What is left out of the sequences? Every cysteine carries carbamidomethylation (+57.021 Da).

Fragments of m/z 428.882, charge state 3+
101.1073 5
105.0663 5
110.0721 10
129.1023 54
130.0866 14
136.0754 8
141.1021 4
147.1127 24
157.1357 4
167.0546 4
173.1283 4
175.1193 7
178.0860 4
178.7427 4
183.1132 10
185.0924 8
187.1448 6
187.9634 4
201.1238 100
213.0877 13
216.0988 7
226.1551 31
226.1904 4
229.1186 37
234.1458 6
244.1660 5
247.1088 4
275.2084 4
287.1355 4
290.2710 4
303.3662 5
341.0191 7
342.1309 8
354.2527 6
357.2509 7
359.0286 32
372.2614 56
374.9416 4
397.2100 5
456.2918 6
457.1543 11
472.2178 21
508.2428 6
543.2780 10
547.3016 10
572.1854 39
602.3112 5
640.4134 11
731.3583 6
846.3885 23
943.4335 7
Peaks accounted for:
* 147.1127 = y1
* 275.2084 = y2
* 372.2614 = y3
* 602.3112 = y5
* 731.3583 = y6
* 846.3885 = y7
* 943.4335 = y8
* 472.2178 = y8²⁺
* 229.1186 = b2
* 129.1023 = y1-H2O
* 130.0866 = y1-NH3
* 354.2527 = y3-H2O
* 201.1238 = a2
* 185.0924 = internal PD-CO
* 213.0877 = internal PD
* 226.1551 = internal PK
* 342.1309 = internal PDE
* 457.1543 = internal PDED
* 572.1854 = internal PDEDD
* 101.1073 = immonium K
Proposed peptide: DLIPDEDDPKK
Est. probability: 0.99
PTMs: none
Monoisotopic mass: 1283.6245 Da
Share of listed intensity explained: 69%
Bond coverage: 8 of 10
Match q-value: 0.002
Order not shown by the fragments: D1-L2

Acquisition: Digestion was done with trypsin. Acquisition: HCD on Q Exactive.